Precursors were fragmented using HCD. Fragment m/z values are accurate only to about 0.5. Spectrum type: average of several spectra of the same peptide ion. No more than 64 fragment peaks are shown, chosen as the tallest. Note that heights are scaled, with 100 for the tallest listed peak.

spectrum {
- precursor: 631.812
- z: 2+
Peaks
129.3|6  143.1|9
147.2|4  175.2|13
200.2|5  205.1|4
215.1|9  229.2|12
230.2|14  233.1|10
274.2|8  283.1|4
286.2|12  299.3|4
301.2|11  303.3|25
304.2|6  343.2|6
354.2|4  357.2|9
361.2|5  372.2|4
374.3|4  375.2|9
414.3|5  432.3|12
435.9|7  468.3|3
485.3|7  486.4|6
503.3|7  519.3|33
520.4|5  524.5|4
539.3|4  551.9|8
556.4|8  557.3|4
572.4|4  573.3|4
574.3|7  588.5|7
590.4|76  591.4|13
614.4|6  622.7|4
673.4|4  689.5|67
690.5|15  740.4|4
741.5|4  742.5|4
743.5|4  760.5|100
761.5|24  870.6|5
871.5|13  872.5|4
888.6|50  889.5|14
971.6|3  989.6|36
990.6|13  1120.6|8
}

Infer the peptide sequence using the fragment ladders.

The precursor sits at m/z 631.812 with charge 2+, so the neutral mass is 1261.609 Da.

y series from the C-terminal end, starting value H2O + H+ (19.018):
y1 175.2: +156.2 = R
y2 303.3: +128.1 = K/Q
y3 432.3: +129.0 = E
y4 519.3: +87.0 = S
y5 590.4: +71.1 = A
y6 689.5: +99.1 = V
y7 760.5: +71.0 = A
y8 888.6: +128.1 = K/Q
y9 989.6: +101.0 = T
y10 1120.6: +131.0 = M
From the last y ion to the whole peptide (MH+): 142.0 = a gap consistent with A + A

b ions: N-terminus first, starting mass one proton (1.007):
b2 143.1: +142.1 = a gap consistent with A + A
b3 274.2: +131.1 = M
b4 375.2: +101.0 = T
b5 503.3: +128.1 = K/Q
b6 574.3: +71.0 = A
b7 673.4: +99.1 = V

What the steps support is {142.1}MT(K/Q)AVASE(K/Q)R; they leave the rest open.

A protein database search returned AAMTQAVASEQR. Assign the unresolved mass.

Gap 142.1 -> AA (142.074)
The whole peptide comes to 1261.608 Da, against 1261.609 measured.

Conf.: 99%
Marked peaks: 143.1 [b2]; 175.2 [y1]; 274.2 [b3]; 286.2 [y2-NH3]; 303.3 [y2]; 357.2 [b4-H2O]; 375.2 [b4]; 414.3 [y3-H2O]; 432.3 [y3]; 485.3 [b5-H2O]; 503.3 [b5]; 519.3 [y4]; 520.4 [y4 iso1]; 551.9 [y10-H2O^2+]; 556.4 [b6-H2O]; 572.4 [y5-H2O]; 573.3 [y5-NH3]; 574.3 [b6]; 590.4 [y5]; 591.4 [y5 iso1]; 673.4 [b7]; 689.5 [y6]; 690.5 [y6 iso1]; 742.5 [y7-H2O]; 743.5 [y7-NH3]; 760.5 [y7]; 761.5 [y7 iso1]; 870.6 [y8-H2O]; 871.5 [y8-NH3]; 872.5 [y8-NH3 iso1]; 888.6 [y8]; 889.5 [y8 iso1]; 971.6 [y9-H2O]; 989.6 [y9]; 990.6 [y9 iso1]; 1120.6 [y10]